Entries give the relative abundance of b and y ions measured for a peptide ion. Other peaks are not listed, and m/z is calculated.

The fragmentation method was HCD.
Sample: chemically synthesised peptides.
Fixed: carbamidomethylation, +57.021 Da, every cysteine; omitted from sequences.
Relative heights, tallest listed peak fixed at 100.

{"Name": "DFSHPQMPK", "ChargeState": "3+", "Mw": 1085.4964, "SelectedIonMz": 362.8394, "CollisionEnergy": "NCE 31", "mz": [147.113, 188.107, 244.166, 263.103, 300.662, 369.192, 375.206, 412.708, 486.242, 487.194, 503.265, 600.317, 712.305, 737.376], "ab": [47, 1, 46, 7, 23, 30, 30, 55, 11, 1, 5, 100, 1, 3], "ann": ["y(1)", "y(3)^2", "y(2)", "b(2)", "y(5)^2", "y(6)^2", "y(3)", "y(7)^2", "y(8)^2", "b(4)", "y(4)", "y(5)", "b(6)", "y(6)"]}

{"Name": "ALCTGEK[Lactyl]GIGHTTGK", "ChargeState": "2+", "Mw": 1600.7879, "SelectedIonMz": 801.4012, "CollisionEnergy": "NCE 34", "mz": [147.113, 185.128, 204.134, 305.182, 406.230, 543.289, 578.801, 600.310, 629.325, 713.394, 770.416, 889.408, 970.532, 1099.574, 1156.596, 1257.643], "ab": [7, 37, 25, 35, 44, 29, 9, 71, 7, 14, 100, 7, 59, 23, 87, 74], "ann": ["y(1)", "b(2)", "y(2)", "y(3)", "y(4)", "y(5)", "y(11)^2", "y(6)", "y(12)^2", "y(7)", "y(8)", "b(8)", "y(9)", "y(10)", "y(11)", "y(12)"]}

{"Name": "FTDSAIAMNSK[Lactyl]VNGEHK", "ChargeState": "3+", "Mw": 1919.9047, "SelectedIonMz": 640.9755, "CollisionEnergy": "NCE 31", "mz": [147.113, 207.111, 249.123, 284.172, 364.150, 442.235, 451.182, 470.236, 485.751, 522.219, 542.773, 584.279, 608.293, 635.304, 643.812, 669.324, 683.347, 700.354, 706.341, 735.872, 779.388, 836.902, 883.463, 887.425, 970.495, 1084.538, 1215.579, 1286.616, 1399.700, 1470.737], "ab": [82, 1, 88, 57, 11, 7, 7, 44, 14, 18, 12, 94, 21, 18, 55, 1, 85, 22, 8, 4, 29, 35, 27, 12, 61, 100, 82, 97, 9, 1], "ann": ["y(1)", "y(3)^2", "b(2)", "y(2)", "b(3)", "y(7)^2", "b(4)", "y(4)", "y(8)^2", "b(5)", "y(9)^2", "y(5)", "y(10)^2", "b(6)", "y(11)^2", "b(12)^2", "y(6)", "y(12)^2", "b(7)", "y(13)^2", "y(14)^2", "y(15)^2", "y(7)", "y(16)^2", "y(8)", "y(9)", "y(10)", "y(11)", "y(12)", "y(13)"]}

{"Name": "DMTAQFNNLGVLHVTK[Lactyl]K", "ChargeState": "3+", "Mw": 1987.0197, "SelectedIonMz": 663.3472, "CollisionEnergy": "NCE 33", "mz": [147.113, 247.075, 342.706, 347.229, 348.122, 448.277, 477.293, 533.835, 547.345, 590.856, 647.878, 684.404, 721.412, 785.441, 797.488, 820.960, 871.483, 896.556, 953.578, 1066.662, 1180.705, 1294.748, 1441.816], "ab": [58, 67, 7, 19, 33, 43, 10, 12, 31, 6, 12, 48, 40, 9, 45, 14, 7, 18, 100, 22, 24, 19, 14], "ann": ["y(1)", "b(2)", "y(5)^2", "y(2)", "b(3)", "y(3)", "y(8)^2", "y(9)^2", "y(4)", "y(10)^2", "y(11)^2", "y(5)", "y(12)^2", "y(13)^2", "y(6)", "y(14)^2", "y(15)^2", "y(7)", "y(8)", "y(9)", "y(10)", "y(11)", "y(12)"]}

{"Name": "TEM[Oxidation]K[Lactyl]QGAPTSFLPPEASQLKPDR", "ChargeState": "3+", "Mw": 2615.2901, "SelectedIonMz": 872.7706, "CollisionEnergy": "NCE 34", "mz": [175.119, 231.098, 378.133, 387.199, 457.756, 515.294, 570.804, 578.249, 619.330, 706.308, 756.436, 763.329, 792.923, 834.366, 843.468, 891.973, 914.505, 1043.548, 1119.499, 1140.601, 1237.654, 1350.738, 1497.806, 1584.838], "ab": [16, 5, 6, 16, 2, 5, 13, 5, 74, 3, 2, 2, 2, 14, 5, 4, 7, 5, 2, 20, 100, 8, 3, 2], "ann": ["y(1)", "b(2)", "b(3)", "y(3)", "y(8)^2", "y(4)", "y(10)^2", "b(4)", "y(11)^2", "b(5)", "y(6)", "b(6)", "y(14)^2", "b(7)", "y(7)", "y(16)^2", "y(8)", "y(9)", "b(10)", "y(10)", "y(11)", "y(12)", "y(13)", "y(14)"]}

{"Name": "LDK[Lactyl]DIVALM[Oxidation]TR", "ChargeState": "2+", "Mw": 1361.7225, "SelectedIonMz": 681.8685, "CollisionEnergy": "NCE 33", "mz": [175.119, 229.118, 276.167, 329.176, 423.202, 429.234, 536.286, 544.261, 607.323, 657.345, 706.392, 819.476, 827.451, 934.503, 1134.619, 1249.646], "ab": [41, 27, 10, 3, 18, 51, 32, 51, 79, 6, 100, 38, 4, 61, 24, 10], "ann": ["y(1)", "b(2)", "y(2)", "b(5)^2", "y(3)", "b(3)", "y(4)", "b(4)", "y(5)", "b(5)", "y(6)", "y(7)", "b(7)", "y(8)", "y(9)", "y(10)"]}

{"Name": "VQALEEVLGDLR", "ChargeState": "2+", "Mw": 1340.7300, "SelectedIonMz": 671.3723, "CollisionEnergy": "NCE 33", "mz": [175.119, 228.134, 288.203, 299.171, 403.230, 412.255, 460.251, 541.298, 573.336, 670.341, 672.404, 801.446, 930.489, 1043.573, 1114.610, 1242.669], "ab": [18, 57, 66, 35, 3, 2, 14, 2, 17, 2, 18, 29, 47, 44, 100, 2], "ann": ["y(1)", "b(2)", "y(2)", "b(3)", "y(3)", "b(4)", "y(4)", "b(5)", "y(5)", "b(6)", "y(6)", "y(7)", "y(8)", "y(9)", "y(10)", "y(11)"]}

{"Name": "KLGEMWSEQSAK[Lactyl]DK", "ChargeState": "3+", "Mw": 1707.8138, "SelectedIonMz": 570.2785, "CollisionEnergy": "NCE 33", "mz": [147.113, 262.140, 267.150, 310.666, 374.695, 428.250, 462.256, 533.293, 559.291, 620.325, 745.370, 748.384, 832.402, 877.426, 961.445, 964.458], "ab": [34, 33, 3, 3, 4, 16, 48, 48, 43, 100, 28, 44, 24, 19, 15, 22], "ann": ["y(1)", "y(2)", "y(4)^2", "y(5)^2", "y(6)^2", "b(4)", "y(3)", "y(4)", "b(5)", "y(5)", "b(6)", "y(6)", "b(7)", "y(7)", "b(8)", "y(8)"]}

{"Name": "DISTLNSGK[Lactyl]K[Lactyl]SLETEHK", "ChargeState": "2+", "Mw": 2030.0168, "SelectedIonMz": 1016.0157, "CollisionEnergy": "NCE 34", "mz": [147.113, 229.118, 284.172, 316.150, 514.262, 643.305, 694.357, 756.389, 843.421, 1043.537, 1300.674, 1387.706, 1388.727, 1501.749], "ab": [19, 100, 41, 16, 47, 25, 14, 22, 80, 40, 41, 55, 37, 49], "ann": ["y(1)", "b(2)", "y(2)", "b(3)", "y(4)", "y(5)", "y(11)^2", "y(6)", "y(7)", "y(8)", "y(10)", "y(11)", "b(12)", "y(12)"]}

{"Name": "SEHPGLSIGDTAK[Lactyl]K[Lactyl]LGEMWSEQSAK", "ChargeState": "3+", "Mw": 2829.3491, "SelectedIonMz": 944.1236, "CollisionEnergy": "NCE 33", "mz": [147.113, 218.150, 305.182, 354.141, 433.241, 562.283, 621.299, 649.315, 708.331, 783.394, 821.415, 835.394, 966.435, 993.464, 1094.511, 1095.478, 1152.499, 1165.548, 1265.583, 1365.664, 1465.699, 1565.781], "ab": [14, 14, 22, 13, 18, 16, 11, 38, 8, 5, 10, 33, 27, 18, 9, 19, 100, 20, 48, 37, 19, 9], "ann": ["y(1)", "y(2)", "y(3)", "b(3)", "y(4)", "y(5)", "b(6)", "y(6)", "b(7)", "b(14)^2", "b(8)", "y(7)", "y(8)", "b(10)", "b(11)", "y(9)", "y(10)", "b(12)", "y(11)", "b(13)", "y(12)", "b(14)"]}

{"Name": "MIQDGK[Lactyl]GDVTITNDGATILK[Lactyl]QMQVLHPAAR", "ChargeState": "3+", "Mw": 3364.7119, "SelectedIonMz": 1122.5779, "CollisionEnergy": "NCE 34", "mz": [175.119, 245.132, 246.156, 317.193, 373.190, 414.246, 551.305, 664.389, 675.869, 763.457, 891.516, 1022.556, 1150.615, 1350.731, 1463.815, 1576.899, 1677.947, 1806.005], "ab": [19, 10, 6, 3, 6, 100, 40, 22, 4, 12, 14, 23, 41, 38, 28, 13, 10, 7], "ann": ["y(1)", "b(2)", "y(2)", "y(3)", "b(3)", "y(4)", "y(5)", "y(6)", "y(11)^2", "y(7)", "y(8)", "y(9)", "y(10)", "y(11)", "y(12)", "y(13)", "y(14)", "y(16)"]}

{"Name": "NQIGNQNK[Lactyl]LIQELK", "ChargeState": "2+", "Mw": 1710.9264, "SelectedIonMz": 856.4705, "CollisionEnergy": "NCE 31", "mz": [147.113, 243.109, 260.197, 356.193, 389.239, 413.214, 517.298, 527.257, 593.346, 630.382, 650.367, 655.316, 662.354, 726.876, 735.420, 743.466, 769.359, 783.418, 799.449, 943.582, 969.475, 1057.625, 1082.559, 1185.684, 1195.643, 1299.727, 1323.702, 1356.748, 1452.744, 1469.832], "ab": [17, 100, 11, 21, 8, 7, 24, 3, 1, 20, 1, 2, 1, 1, 2, 10, 1, 1, 1, 4, 1, 7, 2, 3, 1, 3, 1, 14, 1, 9], "ann": ["y(1)", "b(2)", "y(2)", "b(3)", "y(3)", "b(4)", "y(4)", "b(5)", "y(9)^2", "y(5)", "y(10)^2", "b(6)", "b(11)^2", "b(12)^2", "y(12)^2", "y(6)", "b(7)", "b(13)^2", "y(13)^2", "y(7)", "b(8)", "y(8)", "b(9)", "y(9)", "b(10)", "y(10)", "b(11)", "y(11)", "b(12)", "y(12)"]}

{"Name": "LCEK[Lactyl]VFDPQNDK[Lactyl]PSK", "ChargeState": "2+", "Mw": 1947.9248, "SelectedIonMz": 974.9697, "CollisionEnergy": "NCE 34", "mz": [147.113, 234.145, 331.198, 531.314, 646.341, 760.384, 888.442, 985.495, 1100.522, 1247.590, 1346.659, 1546.775, 1675.817], "ab": [6, 6, 32, 26, 9, 9, 3, 100, 16, 38, 13, 3, 1], "ann": ["y(1)", "y(2)", "y(3)", "y(4)", "y(5)", "y(6)", "y(7)", "y(8)", "y(9)", "y(10)", "y(11)", "y(12)", "y(13)"]}